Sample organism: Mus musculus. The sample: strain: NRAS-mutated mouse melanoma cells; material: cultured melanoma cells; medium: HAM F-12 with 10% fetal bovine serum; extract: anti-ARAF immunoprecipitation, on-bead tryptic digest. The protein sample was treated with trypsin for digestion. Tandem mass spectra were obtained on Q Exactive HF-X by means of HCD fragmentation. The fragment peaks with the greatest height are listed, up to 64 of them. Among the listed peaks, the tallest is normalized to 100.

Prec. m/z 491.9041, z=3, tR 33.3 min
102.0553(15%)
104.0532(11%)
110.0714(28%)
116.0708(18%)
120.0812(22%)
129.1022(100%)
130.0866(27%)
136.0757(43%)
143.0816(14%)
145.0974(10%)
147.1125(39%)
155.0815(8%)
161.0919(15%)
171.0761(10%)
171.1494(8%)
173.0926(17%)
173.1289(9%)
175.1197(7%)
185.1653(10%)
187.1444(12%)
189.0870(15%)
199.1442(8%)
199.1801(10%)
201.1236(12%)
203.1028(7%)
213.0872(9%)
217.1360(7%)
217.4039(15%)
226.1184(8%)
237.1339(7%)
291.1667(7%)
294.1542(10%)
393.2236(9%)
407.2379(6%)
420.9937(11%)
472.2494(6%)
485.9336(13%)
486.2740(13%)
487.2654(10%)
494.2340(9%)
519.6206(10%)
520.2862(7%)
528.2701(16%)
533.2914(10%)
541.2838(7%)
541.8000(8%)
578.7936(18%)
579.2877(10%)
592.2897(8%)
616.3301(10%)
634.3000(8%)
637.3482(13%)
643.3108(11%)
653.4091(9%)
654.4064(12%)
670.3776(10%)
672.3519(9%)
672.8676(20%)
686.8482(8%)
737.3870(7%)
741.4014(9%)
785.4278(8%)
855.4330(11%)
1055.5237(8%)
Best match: STETAENGFRSFK
Confidence in the match: 0.99
Modified residues: none
Calculated mass: 1472.6896 Da
Precursor mass error: +0.6 ppm
Intensity explained: 37%
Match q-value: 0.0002
Source protein: Axin-2 (Axin2, O88566)
Species: Mus musculus
Order taken from the database: S1-T2, A5-N7, G8-F12
Identified fragments:
m/z 147.11: y1
m/z 741.40: y6
m/z 1055.52: y9
m/z 528.27: y9^2+
m/z 578.79: y10^2+
m/z 643.31: y11^2+
m/z 189.09: b2
m/z 129.10: y1-H2O
m/z 130.09: y1-NH3
m/z 520.29: y4-NH3
m/z 634.30: y11-H2O^2+
m/z 171.08: b2-H2O
m/z 161.09: a2
m/z 102.06: E immonium
m/z 120.08: F immonium